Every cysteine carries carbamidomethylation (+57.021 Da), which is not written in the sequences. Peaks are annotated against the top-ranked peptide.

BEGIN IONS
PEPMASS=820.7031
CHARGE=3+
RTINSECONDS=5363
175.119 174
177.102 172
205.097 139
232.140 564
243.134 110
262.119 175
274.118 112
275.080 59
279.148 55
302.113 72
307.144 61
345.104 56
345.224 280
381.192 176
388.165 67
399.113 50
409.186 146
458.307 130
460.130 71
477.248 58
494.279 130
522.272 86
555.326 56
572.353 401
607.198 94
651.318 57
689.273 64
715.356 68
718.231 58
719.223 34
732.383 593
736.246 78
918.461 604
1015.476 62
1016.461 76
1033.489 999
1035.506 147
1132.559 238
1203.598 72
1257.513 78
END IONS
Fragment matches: y1 (175.119); y2 (232.140); y3 (345.224); y4 (458.307); y5 (572.353); y6 (732.383); y7 (918.461); y8 (1033.489); y9 (1132.559); y10 (1203.598); b2 (205.097); b3 (262.119); b4 (409.186); b5 (522.272); b6 (651.318); b11 (1257.513); y5-17 (555.326); y6-17 (715.356); y8-18 (1015.476); y8-17 (1016.461); a2 (177.102); a4 (381.192); a5 (494.279); internal IE (243.134); internal DW-28 (274.118); internal CN (275.080); internal DW (302.113); internal DDN (345.104); internal CNL (388.165); internal DDND (460.130)
Suggested sequence: GFGFIEFDDNDAVDWCNLIGR
Reliability: confident
Error: +0.9 ppm | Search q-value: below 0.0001 | Species: Dreissena polymorpha | Precursor neutral mass: 2459.087 Da

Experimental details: The sample was sourced from Dreissena polymorpha. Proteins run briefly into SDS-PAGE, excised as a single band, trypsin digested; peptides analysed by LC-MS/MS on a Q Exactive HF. For digestion, trypsin was used.